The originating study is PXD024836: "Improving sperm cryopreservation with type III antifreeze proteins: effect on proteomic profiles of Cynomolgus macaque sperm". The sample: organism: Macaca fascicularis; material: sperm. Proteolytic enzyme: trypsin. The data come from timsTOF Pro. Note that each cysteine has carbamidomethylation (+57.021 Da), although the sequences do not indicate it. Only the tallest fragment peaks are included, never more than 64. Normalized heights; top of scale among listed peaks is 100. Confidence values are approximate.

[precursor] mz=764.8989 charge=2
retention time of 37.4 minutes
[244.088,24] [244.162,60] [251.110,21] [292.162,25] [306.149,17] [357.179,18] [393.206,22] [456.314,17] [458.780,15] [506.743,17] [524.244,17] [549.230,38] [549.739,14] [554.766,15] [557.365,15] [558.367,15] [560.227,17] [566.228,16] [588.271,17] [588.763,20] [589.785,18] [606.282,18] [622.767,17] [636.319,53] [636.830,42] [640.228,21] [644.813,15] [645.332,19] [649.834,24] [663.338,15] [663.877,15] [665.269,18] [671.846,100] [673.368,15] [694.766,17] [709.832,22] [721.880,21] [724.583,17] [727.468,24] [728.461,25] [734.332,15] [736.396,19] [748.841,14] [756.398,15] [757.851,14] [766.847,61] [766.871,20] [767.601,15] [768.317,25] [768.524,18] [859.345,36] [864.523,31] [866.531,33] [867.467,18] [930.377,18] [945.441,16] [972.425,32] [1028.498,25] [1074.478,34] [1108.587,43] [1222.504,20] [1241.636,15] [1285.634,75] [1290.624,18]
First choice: SVAYEDHGITVLPK
Match confidence: almost certain, 99%
Competing matches: n/a
Calculated mass: 1527.7933 Da
Share of listed intensity explained: 34%
Peak identities: 671.846 = y12 2+ | 1285.634 = b12 | 244.162 = y2 | 636.319 = y11 2+ | 1108.587 = y10 | 859.345 = b8 | 972.425 = b9 | 864.523 = y8 | 727.468 = y7 | 665.269 = b6 | 456.314 = y4 | 663.338 = y12-NH3 2+ | 756.398 = parent-NH3 2+ | 557.365 = y5